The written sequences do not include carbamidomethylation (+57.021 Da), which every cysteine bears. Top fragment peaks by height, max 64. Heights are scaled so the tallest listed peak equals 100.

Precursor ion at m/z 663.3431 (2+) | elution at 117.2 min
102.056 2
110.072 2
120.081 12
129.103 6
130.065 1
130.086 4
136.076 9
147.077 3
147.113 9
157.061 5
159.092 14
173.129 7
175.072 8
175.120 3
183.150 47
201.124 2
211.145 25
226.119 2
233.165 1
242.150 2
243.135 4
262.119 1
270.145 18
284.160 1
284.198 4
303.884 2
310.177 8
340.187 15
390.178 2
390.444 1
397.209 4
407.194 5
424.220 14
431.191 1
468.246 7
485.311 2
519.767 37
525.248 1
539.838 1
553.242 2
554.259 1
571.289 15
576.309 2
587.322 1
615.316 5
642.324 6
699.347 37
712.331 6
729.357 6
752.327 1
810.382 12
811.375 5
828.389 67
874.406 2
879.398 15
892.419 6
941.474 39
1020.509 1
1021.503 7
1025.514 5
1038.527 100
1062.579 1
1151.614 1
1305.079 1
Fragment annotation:
147.113  y1
310.177  y2
424.220  y3
571.289  y4
642.324  y5
699.347  y6
828.389  y7
941.474  y8
1038.527  y9
519.767  y9^2+
1151.614  y10
576.309  y10^2+
175.072  b2
129.103  y1-18
130.086  y1-17
407.194  y3-17
554.259  y4-17
1021.503  y9-17
157.061  b2-18
270.145  b3-18
147.077  a2
173.129  int. SI-28
183.150  int. IP-28
201.124  int. SI
211.145  int. IP
243.135  int. LQ[Deamidated]
262.119  int. FN
340.187  int. PLQ[Deamidated]
390.178  int. GAFN
397.209  int. PLQ[Deamidated]G
468.246  int. PLQ[Deamidated]GA
615.316  int. PLQ[Deamidated]GAF
120.081  imm(F)
136.076  imm(Y)
Putative IDs:
  SSIPLQ[Deamidated]GAFNYK (secure, 99%)
Modified residues: deamidation on Q6
Formula: C61H92N14O19
Mass error: +4.0 ppm
Share of listed intensity explained: 84%
From protein: Prolactin-inducible protein (PIP, P12273)
Protein positions: 74-85
Taxon: Homo sapiens
Observed mass: 1324.672 Da
Residues the ladder does not order: none

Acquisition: organism=Homo sapiens. Sample details: material: stimulated saliva; extract: LysC and trypsin digest; method: nano-LC C18 reversed phase, Q Exactive HF, top12 DDA HCD. Fragmentation method: HCD.